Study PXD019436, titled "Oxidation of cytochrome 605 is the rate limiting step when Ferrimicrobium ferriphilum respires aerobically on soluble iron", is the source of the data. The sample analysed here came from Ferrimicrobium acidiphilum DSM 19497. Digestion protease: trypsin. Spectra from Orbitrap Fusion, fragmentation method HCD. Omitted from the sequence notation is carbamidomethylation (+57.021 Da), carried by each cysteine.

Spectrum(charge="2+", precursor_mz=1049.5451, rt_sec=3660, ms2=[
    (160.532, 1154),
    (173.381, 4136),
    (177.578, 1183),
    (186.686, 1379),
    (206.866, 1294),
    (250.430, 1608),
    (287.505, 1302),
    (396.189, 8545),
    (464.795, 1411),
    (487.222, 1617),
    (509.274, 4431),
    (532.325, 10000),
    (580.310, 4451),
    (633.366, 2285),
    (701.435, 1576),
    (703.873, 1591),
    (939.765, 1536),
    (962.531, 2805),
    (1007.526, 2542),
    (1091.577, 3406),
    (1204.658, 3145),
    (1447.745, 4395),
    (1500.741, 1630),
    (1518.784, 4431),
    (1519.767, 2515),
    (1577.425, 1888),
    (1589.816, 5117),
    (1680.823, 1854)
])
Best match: [Gln->pyro-Glu]-QGVAGLAADQLETDLTPLFR 90%
Share of listed intensity explained: 64%; Bond coverage: 8 of 19; Species: Ferrimicrobium acidiphilum; Measured neutral mass: 2097.076 Da
Ion assignments: b(5) = 396.189, b(6) = 509.274, y(4) = 532.325, b(7) = 580.310, y(8) = 962.531, b(11) = 1007.526, y(9) = 1091.577, y(10) = 1204.658, y(12) = 1447.745, y(13) = 1518.784, y(14) = 1589.816